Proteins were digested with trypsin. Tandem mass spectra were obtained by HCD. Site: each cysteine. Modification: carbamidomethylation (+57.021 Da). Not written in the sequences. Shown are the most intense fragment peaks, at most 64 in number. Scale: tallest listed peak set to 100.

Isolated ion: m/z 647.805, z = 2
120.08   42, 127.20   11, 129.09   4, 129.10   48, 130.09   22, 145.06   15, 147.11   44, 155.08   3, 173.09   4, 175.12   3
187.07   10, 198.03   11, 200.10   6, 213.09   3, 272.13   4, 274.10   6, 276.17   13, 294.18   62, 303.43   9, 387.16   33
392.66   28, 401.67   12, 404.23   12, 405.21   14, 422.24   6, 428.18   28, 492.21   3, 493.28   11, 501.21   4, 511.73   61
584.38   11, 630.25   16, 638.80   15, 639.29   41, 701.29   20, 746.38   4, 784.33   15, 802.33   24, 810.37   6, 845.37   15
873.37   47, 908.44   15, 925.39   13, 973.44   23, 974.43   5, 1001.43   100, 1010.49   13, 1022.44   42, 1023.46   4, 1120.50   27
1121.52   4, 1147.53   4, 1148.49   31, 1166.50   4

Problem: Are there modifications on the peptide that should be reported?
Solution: No modifications to list.

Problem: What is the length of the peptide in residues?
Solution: Number of residues: 12.

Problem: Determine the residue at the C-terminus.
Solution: K, that is, lysine.

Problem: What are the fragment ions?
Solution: 147.11 y1 +K | 294.18 y2 +F | 422.24 y3 +Q | 493.28 y4 +A | 908.44 y9 | 1023.46 y10 +D | 272.13 b2 +RD | 387.16 b3 +D | 630.25 b6 +GGE | 701.29 b7 +A | 802.33 b8 +T | 401.67 b8²⁺ | 873.37 b9 +A | 1001.43 b10 +Q | 1148.49 b11 +F | 129.10 y1-H2O | 130.09 y1-NH3 | 276.17 y2-H2O | 404.23 y3-H2O | 405.21 y3-NH3 | 1120.50 y11-H2O | 784.33 b8-H2O | 392.66 b8-H2O²⁺ | 428.18 b9-H2O²⁺ | 492.21 b10-H2O²⁺ | 845.37 a9 | 973.44 a10 | 638.80 precursor-H2O²⁺ | 639.29 precursor-NH3²⁺ | 155.08 AT-H2O internal | 173.09 AT internal | 187.07 GE internal | 200.10 AQ internal | 120.08 imm F

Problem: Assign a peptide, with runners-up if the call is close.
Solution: RDDGGEATAQFK
P(correct): 0.99

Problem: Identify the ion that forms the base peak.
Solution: m/z 1001.43 is due to b10, that is, the first 10 residues (RDDGGEATAQ), charge 1+.